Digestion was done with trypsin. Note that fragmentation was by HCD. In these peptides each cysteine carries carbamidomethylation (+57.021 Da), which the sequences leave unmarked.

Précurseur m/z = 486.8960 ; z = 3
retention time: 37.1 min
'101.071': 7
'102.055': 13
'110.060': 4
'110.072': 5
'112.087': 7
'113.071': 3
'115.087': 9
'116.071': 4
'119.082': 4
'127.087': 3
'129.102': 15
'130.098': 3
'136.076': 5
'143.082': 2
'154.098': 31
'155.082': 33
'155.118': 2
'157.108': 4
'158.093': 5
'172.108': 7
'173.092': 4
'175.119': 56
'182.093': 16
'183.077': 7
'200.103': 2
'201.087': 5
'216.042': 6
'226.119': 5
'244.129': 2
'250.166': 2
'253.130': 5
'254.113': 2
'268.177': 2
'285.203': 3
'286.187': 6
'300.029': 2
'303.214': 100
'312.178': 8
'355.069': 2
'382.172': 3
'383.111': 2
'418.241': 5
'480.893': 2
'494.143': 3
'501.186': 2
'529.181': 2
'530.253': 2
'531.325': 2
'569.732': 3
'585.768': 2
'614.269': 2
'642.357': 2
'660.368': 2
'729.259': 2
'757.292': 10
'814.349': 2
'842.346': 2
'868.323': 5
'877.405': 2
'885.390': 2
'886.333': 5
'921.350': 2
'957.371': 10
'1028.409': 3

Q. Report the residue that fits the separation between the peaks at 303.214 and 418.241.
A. Observed difference: 115.027. Matching residue: aspartate (D). Residue mass: 115.027.

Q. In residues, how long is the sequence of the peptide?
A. Number of residues: 11.

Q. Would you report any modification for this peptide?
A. Yes, namely phosphorylation on Y5.

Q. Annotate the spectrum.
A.
ion	m/z
y1	175.119
y2	303.214
y3	418.241
y4	531.325
y5	660.368
y7²⁺	530.253
b2	200.103
y1-H2O	157.108
y1-NH3	158.093
y2-H2O	285.203
y2-NH3	286.187
y5-H2O	642.357
y8-H2O²⁺	585.768
b2-H2O	182.093
b2-NH3	183.077
b3-H2O	253.130
b3-NH3	254.113
b4-H2O	382.172
b9-H2O²⁺	569.732
a1	101.071
a2	172.108
parent-H2O³⁺	480.893
internal AA-CO	115.087
internal AA	143.082
internal AE-CO	173.092
internal AE	201.087
internal DK	244.129
internal EY[Phospho]R	529.181
E immonium	102.055
R-NH3 immonium	112.087
Y immonium	136.076
Y(ph) immonium	216.042

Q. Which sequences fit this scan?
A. QAAEY[Phospho]REIDKR
Confidence: 99%
Other candidates: none

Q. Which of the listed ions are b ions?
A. b2.

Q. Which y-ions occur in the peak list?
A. y1, y2, y3, y4, y5 and y7.